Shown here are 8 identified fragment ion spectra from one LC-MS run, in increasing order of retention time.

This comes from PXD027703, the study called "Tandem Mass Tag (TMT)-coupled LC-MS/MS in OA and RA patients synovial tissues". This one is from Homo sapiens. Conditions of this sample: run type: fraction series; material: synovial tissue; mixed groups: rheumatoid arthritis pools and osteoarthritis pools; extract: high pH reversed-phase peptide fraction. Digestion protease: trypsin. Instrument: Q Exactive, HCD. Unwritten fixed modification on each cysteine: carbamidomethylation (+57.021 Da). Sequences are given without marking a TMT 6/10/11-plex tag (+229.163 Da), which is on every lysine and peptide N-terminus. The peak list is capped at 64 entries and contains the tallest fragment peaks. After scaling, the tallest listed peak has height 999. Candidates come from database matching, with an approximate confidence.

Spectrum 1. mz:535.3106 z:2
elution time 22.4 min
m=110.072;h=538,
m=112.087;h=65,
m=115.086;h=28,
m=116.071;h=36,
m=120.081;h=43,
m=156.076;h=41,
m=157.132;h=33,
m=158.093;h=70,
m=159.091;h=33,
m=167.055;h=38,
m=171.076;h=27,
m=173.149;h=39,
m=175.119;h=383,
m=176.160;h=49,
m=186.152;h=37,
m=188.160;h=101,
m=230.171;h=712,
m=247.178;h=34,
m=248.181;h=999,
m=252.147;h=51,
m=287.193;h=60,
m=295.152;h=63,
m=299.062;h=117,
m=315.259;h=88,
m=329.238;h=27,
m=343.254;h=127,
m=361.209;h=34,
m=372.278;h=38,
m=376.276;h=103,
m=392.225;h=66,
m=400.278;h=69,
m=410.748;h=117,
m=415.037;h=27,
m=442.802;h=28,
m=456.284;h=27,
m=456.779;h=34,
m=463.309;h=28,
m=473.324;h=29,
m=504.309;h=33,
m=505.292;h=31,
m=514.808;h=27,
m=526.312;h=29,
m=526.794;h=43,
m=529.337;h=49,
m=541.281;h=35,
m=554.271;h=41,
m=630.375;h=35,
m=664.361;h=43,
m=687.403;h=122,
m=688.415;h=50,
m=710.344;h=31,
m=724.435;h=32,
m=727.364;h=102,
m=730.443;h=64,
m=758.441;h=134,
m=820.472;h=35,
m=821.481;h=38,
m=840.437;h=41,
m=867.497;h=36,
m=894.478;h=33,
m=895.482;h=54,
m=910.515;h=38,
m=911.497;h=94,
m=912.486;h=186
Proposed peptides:
  LWTGAHR, high
Annotated peaks:
ion	m/z
whole tag	230.171
H immonium	110.072
y_1	175.119
b_5	758.441
b_1	343.254
b_4	687.403
y_6	727.364
a_1	315.259
y_1-17	158.093
R-17 immonium	112.087
a_5	730.443
y_2-17	295.152
b_2	529.337
prec-17^2+	526.794
y_5	541.281
b_3	630.375
W immonium	159.091
y_6-17	710.344

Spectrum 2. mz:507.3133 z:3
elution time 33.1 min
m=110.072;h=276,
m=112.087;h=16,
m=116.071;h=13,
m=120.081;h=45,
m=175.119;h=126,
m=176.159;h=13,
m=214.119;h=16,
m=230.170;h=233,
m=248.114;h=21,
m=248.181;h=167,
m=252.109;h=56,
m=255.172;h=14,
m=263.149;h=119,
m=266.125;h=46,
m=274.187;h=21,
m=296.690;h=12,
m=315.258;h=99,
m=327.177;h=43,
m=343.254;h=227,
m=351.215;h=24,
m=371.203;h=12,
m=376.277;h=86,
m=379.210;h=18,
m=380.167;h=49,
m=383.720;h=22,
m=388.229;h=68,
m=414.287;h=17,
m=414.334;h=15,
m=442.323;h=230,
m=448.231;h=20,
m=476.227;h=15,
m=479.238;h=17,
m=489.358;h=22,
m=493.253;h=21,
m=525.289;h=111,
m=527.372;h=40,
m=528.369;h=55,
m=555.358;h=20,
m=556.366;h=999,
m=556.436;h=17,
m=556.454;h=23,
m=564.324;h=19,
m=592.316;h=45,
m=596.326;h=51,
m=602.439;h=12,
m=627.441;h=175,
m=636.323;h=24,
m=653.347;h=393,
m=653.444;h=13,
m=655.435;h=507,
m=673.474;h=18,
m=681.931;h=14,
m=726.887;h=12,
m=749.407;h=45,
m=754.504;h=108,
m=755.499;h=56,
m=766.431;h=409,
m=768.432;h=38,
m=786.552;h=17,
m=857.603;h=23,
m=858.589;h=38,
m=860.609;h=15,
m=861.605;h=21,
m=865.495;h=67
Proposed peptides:
  LVNVVLGAHNVR, high
Annotated peaks:
ion	m/z
b_3	556.366
b_4	655.435
y_7	766.431
y_6	653.347
H immonium	110.072
whole tag	230.170
b_2	442.323
b_1	343.254
a_4	627.441
y_1	175.119
y_4^2+	263.149
y_4	525.289
b_5	754.504
a_1	315.258
y_3	388.229
y_8	865.495
int(HN)	252.109
a_3	528.369
y_5	596.326
int(GAHN)	380.167
int(GAH)	266.125
y_7-17	749.407
y_6^2+	327.177
y_6-17	636.323
y_7^2+	383.720
y_2	274.187
int(LGAH)	379.210
int(VN)	214.119
R-17 immonium	112.087
y_3-17	371.203

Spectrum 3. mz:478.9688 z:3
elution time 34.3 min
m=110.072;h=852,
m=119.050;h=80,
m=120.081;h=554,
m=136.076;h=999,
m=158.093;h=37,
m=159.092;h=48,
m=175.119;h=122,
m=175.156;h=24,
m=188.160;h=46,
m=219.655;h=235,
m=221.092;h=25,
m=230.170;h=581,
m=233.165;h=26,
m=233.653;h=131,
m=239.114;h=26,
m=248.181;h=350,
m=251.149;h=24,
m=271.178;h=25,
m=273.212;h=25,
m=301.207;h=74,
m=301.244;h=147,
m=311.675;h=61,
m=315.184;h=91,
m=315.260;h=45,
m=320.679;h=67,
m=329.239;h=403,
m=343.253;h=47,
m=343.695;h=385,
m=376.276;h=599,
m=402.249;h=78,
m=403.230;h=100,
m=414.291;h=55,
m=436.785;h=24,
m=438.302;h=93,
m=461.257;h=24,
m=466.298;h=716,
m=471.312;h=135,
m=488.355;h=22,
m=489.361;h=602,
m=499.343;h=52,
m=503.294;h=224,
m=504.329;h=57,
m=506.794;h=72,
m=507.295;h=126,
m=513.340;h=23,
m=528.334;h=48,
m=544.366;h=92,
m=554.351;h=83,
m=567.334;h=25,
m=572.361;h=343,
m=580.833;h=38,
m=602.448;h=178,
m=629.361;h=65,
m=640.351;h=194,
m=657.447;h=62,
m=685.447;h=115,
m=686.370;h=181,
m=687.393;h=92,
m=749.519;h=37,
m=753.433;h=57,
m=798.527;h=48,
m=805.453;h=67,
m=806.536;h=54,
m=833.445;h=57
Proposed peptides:
  VHYGFILK, high
Annotated peaks:
ion	m/z
Y immonium	136.076
H immonium	110.072
b_2	466.298
y_2	489.361
y_1	376.276
whole tag	230.170
F immonium	120.081
b_1	329.239
b_4^2+	343.695
y_3	602.448
a_1	301.244
b_2^2+	233.653
a_2	438.302
b_3^2+	315.184
a_5	805.453
b_3	629.361
b_5	833.445
y_5	806.536
y_4	749.519
int(YG)	221.092

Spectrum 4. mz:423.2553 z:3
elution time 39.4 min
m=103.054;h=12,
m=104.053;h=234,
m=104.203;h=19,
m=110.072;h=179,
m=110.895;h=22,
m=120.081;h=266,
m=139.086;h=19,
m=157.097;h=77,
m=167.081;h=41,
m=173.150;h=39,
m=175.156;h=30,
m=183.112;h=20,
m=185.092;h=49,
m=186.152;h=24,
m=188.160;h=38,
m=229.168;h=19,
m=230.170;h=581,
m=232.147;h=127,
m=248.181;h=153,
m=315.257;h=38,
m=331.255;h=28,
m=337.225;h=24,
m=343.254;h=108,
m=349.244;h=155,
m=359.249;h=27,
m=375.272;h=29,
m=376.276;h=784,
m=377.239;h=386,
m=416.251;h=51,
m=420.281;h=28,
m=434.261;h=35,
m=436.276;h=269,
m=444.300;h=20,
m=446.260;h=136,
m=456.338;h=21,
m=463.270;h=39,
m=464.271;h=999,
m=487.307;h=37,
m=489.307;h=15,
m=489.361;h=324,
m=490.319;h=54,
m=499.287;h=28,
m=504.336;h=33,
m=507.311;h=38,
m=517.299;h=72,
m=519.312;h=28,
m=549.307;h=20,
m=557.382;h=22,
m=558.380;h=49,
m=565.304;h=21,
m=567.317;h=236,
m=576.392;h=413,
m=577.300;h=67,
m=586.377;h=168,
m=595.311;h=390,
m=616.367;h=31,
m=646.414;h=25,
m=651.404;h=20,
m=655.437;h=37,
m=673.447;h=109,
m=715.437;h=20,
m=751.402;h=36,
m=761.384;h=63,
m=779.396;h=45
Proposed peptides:
  FSMPSLK, high
Annotated peaks:
ion	m/z
b_2	464.271
y_1	376.276
whole tag	230.170
y_3	576.392
b_3	595.311
b_1	377.239
y_2	489.361
a_2	436.276
F immonium	120.081
a_3	567.317
M immonium	104.053
a_1	349.244
y_6^2+	446.260
y_4	673.447
int(PS-28)	157.097
b_3-18	577.300
b_5-18	761.384
y_3-18	558.380
int(PS)	185.092
b_5	779.396
int(PS-18)	167.081
y_4-18	655.437
a_5	751.402
y_1-17	359.249
y_4^2+	337.225

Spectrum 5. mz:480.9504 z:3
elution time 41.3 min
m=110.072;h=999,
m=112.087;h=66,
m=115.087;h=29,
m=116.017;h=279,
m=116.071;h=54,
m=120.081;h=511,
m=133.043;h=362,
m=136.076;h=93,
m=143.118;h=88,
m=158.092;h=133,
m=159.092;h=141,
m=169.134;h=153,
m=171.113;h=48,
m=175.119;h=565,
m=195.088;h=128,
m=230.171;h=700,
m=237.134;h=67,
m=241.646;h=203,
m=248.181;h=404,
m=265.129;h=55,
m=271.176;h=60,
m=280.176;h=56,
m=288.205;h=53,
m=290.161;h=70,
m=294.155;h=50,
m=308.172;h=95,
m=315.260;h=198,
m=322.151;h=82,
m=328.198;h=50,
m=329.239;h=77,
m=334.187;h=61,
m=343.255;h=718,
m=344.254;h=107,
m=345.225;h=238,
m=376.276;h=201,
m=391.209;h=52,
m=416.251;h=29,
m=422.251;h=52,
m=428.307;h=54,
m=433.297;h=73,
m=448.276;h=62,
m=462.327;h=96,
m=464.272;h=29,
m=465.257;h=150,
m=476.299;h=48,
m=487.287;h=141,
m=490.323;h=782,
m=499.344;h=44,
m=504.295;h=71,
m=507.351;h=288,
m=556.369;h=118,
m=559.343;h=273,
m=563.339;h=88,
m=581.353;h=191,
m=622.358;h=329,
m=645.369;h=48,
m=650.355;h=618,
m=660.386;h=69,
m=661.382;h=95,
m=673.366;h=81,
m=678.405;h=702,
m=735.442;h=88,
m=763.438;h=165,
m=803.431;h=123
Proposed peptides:
  LFCIPVHGIR, high
Annotated peaks:
ion	m/z
H immonium	110.072
b_2	490.323
b_1	343.255
y_6	678.405
whole tag	230.171
b_3	650.355
y_1	175.119
F immonium	120.081
C(cam) immonium	133.043
a_3	622.358
y_3	345.225
y_4^2+	241.646
a_1	315.260
y_5	581.353
b_4	763.438
y_4-17	465.257
y_1-17	158.092
int(HG)	195.088
a_2	462.327
y_6-17	661.382
int(HGI)	308.172
a_4	735.442
int(GI-28)	143.118
int(PVHGI)	504.295
int(VH)	237.134
R-17 immonium	112.087
int(PVH)	334.187
y_2-17	271.176
y_2	288.205
int(PVHG)	391.209
int(VHG)	294.155
y_3-17	328.198
int(GI)	171.113
y_4-18	464.272

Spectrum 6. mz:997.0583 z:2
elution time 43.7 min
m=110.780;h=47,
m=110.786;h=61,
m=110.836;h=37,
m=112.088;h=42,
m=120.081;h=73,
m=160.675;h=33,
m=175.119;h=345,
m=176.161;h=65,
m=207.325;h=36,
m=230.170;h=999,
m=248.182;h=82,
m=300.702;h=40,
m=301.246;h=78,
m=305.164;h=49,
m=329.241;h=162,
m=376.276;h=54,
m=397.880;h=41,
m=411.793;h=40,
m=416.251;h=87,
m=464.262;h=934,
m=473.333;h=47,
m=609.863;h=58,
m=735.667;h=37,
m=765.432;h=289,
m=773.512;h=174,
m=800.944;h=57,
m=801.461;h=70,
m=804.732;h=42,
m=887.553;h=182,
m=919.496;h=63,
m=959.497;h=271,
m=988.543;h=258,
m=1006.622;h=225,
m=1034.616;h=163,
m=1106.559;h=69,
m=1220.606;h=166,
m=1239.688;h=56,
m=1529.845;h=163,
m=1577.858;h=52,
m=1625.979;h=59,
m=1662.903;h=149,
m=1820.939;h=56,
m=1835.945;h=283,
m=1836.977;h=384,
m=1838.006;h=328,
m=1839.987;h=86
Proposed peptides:
  WKNFPSPVDAAFR, high
Annotated peaks:
ion	m/z
whole tag	230.170
y_4	464.262
y_1	175.119
b_9^2+	765.432
y_9	959.497
prec-17^2+	988.543
a_4	1006.622
b_3	887.553
b_2	773.512
y_11	1220.606
b_4	1034.616
b_9	1529.845
b_1	416.251
F immonium	120.081
y_10	1106.559
b_6^2+	609.863
b_10^2+	800.944
y_12	1577.858
y_2-17	305.164
R-17 immonium	112.088

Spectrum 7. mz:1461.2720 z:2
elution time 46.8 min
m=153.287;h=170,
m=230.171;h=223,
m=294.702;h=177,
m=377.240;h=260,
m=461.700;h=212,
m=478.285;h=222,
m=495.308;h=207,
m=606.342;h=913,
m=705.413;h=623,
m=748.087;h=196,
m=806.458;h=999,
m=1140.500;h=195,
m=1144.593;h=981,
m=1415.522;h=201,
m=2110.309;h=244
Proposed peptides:
  FTQVTPTSLSAQWTPPNVQLTGYR, fairly high
Annotated peaks:
ion	m/z
b_5	806.458
y_10	1144.593
b_3	606.342
b_4	705.413
b_1	377.240
whole tag	230.171
b_2	478.285

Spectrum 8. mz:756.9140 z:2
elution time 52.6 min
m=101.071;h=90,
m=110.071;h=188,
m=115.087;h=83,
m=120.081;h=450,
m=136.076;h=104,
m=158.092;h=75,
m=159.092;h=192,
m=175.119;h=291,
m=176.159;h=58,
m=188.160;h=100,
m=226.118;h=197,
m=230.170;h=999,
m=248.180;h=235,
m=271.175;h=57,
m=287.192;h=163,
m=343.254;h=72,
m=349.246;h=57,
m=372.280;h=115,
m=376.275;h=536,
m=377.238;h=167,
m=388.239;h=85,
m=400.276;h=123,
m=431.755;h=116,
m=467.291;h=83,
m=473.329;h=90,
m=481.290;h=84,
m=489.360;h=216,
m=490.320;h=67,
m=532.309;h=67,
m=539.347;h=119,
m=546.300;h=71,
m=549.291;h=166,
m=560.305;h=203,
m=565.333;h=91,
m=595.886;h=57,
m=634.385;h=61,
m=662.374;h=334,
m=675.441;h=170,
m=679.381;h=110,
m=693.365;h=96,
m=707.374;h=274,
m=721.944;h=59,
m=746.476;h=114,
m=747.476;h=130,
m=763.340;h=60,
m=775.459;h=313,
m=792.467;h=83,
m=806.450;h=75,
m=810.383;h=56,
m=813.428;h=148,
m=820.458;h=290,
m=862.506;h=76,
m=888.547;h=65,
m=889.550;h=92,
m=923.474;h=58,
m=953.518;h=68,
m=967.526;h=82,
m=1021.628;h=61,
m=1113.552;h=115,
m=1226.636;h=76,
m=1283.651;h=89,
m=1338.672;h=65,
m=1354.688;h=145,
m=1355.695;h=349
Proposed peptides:
  GLCFLFGSNLR, high
Annotated peaks:
ion	m/z
whole tag	230.170
F immonium	120.081
y_1	175.119
b_5	820.458
b_4	707.374
b_3	560.305
b_1	287.192
b_2	400.276
y_9	1113.552
a_2	372.280
a_4	679.381
y_6	693.365
a_5	792.467
b_6	967.526
y_10	1226.636
y_1-17	158.092
y_7	806.450
y_5	546.300
y_8	953.518
a_3	532.309
y_2-17	271.175